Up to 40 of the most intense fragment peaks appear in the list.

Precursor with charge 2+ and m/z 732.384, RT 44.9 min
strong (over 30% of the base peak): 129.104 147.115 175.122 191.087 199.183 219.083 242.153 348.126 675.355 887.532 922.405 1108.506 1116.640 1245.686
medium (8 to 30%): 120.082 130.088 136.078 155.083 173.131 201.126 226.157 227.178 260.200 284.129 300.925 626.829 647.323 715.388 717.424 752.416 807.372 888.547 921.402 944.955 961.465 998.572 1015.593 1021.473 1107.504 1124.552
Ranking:
* M(+15.99)AETQGLENTLIK	near certain
Mods: oxidation on M1; Calculated monoisotopic mass: 1462.7337 Da; Intensity explained: 54%
Labelled peaks: y1-H2O (129.10) | y1-NH3 (130.09) | y1 (147.12) | b2-CH4SO (155.08) | a2 (191.09) | internal LI-CO (199.18) | b2 (219.08) | internal LI (227.18) | y2 (260.20) | b3-CH4SO (284.13) | b3 (348.13) | y6 (717.42) | y8 (887.53) | y9-NH3 (998.57) | y9 (1015.59) | y10 (1116.64) | y11 (1245.69)

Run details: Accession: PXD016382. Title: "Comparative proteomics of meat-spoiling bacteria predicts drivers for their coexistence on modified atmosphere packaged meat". The proteins underwent trypsin digestion. Acquired on Q Exactive HF-X with HCD.